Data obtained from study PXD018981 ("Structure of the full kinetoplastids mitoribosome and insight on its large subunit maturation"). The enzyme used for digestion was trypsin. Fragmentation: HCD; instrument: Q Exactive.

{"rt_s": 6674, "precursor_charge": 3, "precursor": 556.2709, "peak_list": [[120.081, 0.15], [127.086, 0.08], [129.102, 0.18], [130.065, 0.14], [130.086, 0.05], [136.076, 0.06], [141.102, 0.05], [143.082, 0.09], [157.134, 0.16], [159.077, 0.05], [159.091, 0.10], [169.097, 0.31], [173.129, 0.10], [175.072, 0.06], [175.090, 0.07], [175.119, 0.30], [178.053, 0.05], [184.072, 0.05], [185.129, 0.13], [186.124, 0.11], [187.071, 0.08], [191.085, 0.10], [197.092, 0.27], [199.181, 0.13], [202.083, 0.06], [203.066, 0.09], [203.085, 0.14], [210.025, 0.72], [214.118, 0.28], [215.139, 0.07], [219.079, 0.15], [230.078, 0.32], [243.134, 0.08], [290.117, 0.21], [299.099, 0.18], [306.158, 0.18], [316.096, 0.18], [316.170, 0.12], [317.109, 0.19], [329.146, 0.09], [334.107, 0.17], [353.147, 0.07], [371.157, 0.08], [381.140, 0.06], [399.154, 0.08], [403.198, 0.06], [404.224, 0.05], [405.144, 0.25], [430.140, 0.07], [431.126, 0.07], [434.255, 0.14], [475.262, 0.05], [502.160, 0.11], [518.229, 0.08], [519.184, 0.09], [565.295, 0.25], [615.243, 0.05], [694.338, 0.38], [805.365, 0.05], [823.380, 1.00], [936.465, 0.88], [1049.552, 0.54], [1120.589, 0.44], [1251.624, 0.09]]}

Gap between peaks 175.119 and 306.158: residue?
Here the gap is 131.039, a match for methionine (M) with its residue mass of 131.040.

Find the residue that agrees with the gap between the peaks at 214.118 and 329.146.
The separation is 115.028, consistent with aspartate (D) at residue mass 115.027.

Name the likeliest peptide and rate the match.
VNDSMALIEEMKMR
Match confidence: very high, 99%

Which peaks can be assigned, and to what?
823.380: y6
936.465: y7
1049.552: y8
1120.589: y9
694.338: y5
230.078: internal ND
175.119: y1
214.118: b2
197.092: b2-NH3
405.144: internal DSMA
565.295: y4
290.117: internal SMA
317.109: internal NDS
299.099: internal NDS-H2O
306.158: y2
316.096: internal DSM-H2O
334.107: internal DSM
157.134: internal AL-CO
219.079: internal SM
434.255: y3
203.085: internal MA
185.129: internal AL
316.170: internal MAL
186.124: a2
191.085: internal SM-CO
1251.624: y10
203.066: internal DS
329.146: b3
399.154: b4-NH3
518.229: internal EEMK
243.134: internal IE
215.139: internal IE-CO
175.090: internal MA-CO
175.072: internal DS-CO
403.198: internal SMAL
202.083: internal ND-CO
805.365: y6-H2O

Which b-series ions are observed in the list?
b2 and b3.

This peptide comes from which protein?
Pentacotripeptide-repeat region of PRORP domain-containing protein (LtaPh_2017200, A0A640KET7, Leishmania tarentolae), residues 255 to 268.

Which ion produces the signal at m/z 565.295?
At m/z 565.295 the ion is y4, which denotes the last 4 residues (MKMR), charge 1+.

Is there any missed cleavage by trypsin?
1 in total, after K12.